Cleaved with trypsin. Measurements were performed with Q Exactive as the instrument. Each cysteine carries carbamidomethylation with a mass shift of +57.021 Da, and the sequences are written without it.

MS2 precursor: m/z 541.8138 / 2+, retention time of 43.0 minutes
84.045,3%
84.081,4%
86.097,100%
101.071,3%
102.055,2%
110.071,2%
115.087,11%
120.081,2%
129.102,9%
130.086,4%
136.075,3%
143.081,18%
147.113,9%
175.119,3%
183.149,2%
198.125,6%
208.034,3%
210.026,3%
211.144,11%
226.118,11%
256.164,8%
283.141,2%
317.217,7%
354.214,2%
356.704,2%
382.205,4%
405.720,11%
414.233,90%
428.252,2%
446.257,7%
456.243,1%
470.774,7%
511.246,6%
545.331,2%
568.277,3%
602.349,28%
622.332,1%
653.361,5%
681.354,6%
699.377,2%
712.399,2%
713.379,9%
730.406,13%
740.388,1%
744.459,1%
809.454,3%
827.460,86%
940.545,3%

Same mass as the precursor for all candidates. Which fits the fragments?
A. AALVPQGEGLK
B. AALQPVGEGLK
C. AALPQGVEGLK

Chosen: C (AALPQGVEGLK). Matched b and y fragment ions: 9 for A, 10 for B and 12 for C.

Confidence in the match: secure, 99%
Assigned peaks: 147.113 y1; 317.217 y3; 446.257 y4; 545.331 y5; 602.349 y6; 730.406 y7; 827.460 y8; 414.233 y8^2; 940.545 y9; 470.774 y9^2; 143.081 b2; 256.164 b3; 129.102 y1-18; 130.086 y1-17; 428.252 y4-18; 712.399 y7-18; 713.379 y7-17; 356.704 y7-18^2; 809.454 y8-18; 405.720 y8-17^2; 115.087 a2; 183.149 internal LP-28; 198.125 internal PQ-28; 211.144 internal LP; 226.118 internal PQ; 283.141 internal PQG; 382.205 internal PQGV; 511.246 internal PQGVE; 84.045 immonium E-18; 84.081 immonium K-17; 86.097 immonium L/I; 101.071 immonium Q; 102.055 immonium E